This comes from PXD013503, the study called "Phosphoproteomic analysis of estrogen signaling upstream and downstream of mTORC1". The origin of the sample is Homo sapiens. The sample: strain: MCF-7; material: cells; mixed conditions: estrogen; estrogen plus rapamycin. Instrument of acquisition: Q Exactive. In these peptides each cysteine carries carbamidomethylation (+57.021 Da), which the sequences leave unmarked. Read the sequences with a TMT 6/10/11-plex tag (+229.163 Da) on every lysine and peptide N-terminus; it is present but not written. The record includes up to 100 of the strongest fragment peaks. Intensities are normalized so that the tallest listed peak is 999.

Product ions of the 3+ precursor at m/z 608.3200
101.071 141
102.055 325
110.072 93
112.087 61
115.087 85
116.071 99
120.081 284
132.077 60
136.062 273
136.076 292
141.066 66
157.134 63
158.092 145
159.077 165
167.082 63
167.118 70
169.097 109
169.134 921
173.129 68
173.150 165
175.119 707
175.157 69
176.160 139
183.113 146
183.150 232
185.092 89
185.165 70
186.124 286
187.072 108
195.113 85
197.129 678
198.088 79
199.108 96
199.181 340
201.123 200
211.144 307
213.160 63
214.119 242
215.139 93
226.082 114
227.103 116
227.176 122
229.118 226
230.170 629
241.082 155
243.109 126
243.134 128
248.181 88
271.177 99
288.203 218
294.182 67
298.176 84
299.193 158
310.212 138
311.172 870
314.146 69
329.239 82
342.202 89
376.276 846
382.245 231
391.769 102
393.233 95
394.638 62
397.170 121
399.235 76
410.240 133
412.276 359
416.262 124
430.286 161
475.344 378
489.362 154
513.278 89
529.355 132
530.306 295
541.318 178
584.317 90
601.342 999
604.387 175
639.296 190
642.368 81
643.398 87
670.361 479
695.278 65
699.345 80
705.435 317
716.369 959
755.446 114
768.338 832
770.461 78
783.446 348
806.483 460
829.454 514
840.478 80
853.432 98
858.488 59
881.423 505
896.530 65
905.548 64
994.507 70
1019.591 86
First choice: S[Phospho]LEELLLDANQLR (prob. 99%)
Modifications: phosphorylation on S1
Chemical formula: C73[13C]4H133N19[15N]O28P
Monoisotopic mass: 1821.9440 Da
Precursor error: -3.2 ppm
Bonds covered: 11 of 12
Precursor neutral mass: 1821.938 Da
Stretches of unproven order: L2-E3
Peak annotations: 101.07 = imm. Q, 102.06 = imm. E, 112.09 = imm. R-NH3, 158.09 = y1-NH3, 175.12 = y1, 230.17 = intact tag, 271.18 = y2-NH3, 288.20 = y2, 314.15 = internal-ANQ, 342.20 = internal-LLD, 397.17 = b1, 399.24 = y3-NH3, 412.28 = b2-H3PO4, 416.26 = y3, 513.28 = y4-NH3, 530.31 = y4, 541.32 = b3-H3PO4, 584.32 = y5-NH3, 601.34 = y5, 639.30 = b3, 670.36 = b4-H3PO4, 699.35 = y6-NH3, 716.37 = y6, 768.34 = b4, 783.45 = b5-H3PO4, 829.45 = y7, 853.43 = a5, 881.42 = b5, 896.53 = b6-H3PO4, 994.51 = b6